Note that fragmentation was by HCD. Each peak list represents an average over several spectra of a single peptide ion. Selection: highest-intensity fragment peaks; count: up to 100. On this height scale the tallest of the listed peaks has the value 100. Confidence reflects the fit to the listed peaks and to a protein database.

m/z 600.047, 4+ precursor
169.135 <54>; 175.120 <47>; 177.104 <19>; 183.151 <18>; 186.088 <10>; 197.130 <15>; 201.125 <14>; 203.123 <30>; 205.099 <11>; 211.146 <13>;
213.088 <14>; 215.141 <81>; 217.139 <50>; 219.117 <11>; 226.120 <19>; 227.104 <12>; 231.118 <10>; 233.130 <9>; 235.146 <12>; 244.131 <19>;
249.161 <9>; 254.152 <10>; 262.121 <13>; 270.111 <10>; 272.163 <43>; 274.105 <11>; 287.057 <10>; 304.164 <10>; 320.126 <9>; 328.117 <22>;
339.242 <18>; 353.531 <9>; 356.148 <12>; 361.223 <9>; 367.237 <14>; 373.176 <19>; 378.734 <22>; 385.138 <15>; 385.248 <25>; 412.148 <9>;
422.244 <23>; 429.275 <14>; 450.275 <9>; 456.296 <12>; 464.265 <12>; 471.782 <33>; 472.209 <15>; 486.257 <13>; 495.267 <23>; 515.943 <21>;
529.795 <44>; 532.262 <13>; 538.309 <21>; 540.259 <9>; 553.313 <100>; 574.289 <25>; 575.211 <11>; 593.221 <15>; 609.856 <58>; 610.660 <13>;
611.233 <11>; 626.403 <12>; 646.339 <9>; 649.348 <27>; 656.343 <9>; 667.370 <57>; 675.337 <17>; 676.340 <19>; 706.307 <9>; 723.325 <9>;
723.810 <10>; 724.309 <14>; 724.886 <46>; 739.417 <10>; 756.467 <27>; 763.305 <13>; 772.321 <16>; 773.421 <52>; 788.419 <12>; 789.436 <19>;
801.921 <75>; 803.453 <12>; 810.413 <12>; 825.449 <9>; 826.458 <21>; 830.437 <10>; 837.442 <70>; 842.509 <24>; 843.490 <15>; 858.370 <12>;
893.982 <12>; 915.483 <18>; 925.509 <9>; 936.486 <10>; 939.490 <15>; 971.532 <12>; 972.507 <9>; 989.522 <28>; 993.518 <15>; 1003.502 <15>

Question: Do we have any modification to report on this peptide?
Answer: No, none.

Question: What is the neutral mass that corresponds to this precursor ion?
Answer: 2396.159 Da, the result of (m/z minus 1.00728) times 4.

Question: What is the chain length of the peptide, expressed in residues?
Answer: Residues: 22.

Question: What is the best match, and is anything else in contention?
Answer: SADSSYLAGPDDIYVSPSQIRR (high)

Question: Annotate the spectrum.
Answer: 175.120 is y1; 226.120 is int(AGP); 270.111 is int(GPD); 274.105 is b3; 328.117 is int(PDD); 378.734 is y6^2; 385.138 is int(GPDD); 422.244 is y7^2; 471.782 is y8^2; 515.943 is y13^3; 553.313 is y9^2; 593.221 is b6-H2O; 609.856 is y10^2; 611.233 is b6; 667.370 is y11^2; 706.307 is b7-H2O; 724.886 is y12^2; 801.921 is y14^2; 826.458 is y7-NH3; 837.442 is y15^2; 843.490 is y7; 893.982 is y16^2

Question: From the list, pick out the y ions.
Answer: y1, y6, y7, y8, y9, y10, y11, y12, y13, y14, y15 and y16.

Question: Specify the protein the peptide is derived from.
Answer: Transcription termination factor Rho (rho, P0AG30), residues 67 to 88.

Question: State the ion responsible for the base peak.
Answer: mz=553.313; ion=y9^2; description=the last 9 residues (YVSPSQIRR), charge 2+

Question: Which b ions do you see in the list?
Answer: b3 and b6.